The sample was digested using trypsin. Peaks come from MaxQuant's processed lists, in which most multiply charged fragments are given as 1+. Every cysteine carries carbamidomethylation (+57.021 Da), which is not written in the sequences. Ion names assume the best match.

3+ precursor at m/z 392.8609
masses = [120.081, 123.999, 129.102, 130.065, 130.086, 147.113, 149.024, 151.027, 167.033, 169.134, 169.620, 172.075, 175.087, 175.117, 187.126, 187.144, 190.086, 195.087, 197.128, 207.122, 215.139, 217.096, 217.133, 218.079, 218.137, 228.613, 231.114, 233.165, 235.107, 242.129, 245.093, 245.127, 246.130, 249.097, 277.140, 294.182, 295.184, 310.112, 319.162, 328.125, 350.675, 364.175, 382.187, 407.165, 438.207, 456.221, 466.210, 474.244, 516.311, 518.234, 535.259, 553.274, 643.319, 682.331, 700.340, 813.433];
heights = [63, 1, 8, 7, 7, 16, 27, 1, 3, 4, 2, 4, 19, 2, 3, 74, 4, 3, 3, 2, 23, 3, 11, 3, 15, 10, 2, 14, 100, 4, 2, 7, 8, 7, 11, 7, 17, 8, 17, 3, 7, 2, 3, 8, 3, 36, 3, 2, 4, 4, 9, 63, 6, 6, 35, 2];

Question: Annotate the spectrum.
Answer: 120.081: imm F; 129.102: y1-H2O; 130.086: y1-NH3; 147.113: y1; 187.144: internal TL-CO; 195.087: internal HG; 197.128: internal TL-H2O; 215.139: internal TL; 217.133: internal FP-CO; 228.613: y4 2+; 235.107: a2; 245.093: b2-H2O; 245.127: internal FP; 277.140: y5 2+; 310.112: internal HGD; 319.162: y3; 350.675: y6 2+; 382.187: internal FPH; 407.165: internal PHGD; 438.207: y4-H2O; 456.221: y4; 535.259: y5-H2O; 553.274: y5; 682.331: y6-H2O; 700.340: y6; 813.433: y7

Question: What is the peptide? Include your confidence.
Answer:
#1 DFTLFPHGDK, 0.99

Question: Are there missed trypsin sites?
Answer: The peptide contains none.

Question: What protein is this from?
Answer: Multidrug resistance-associated protein 4-like (LOC113493562, A0A7E5VGG8, Trichoplusia ni), residues 585 to 594.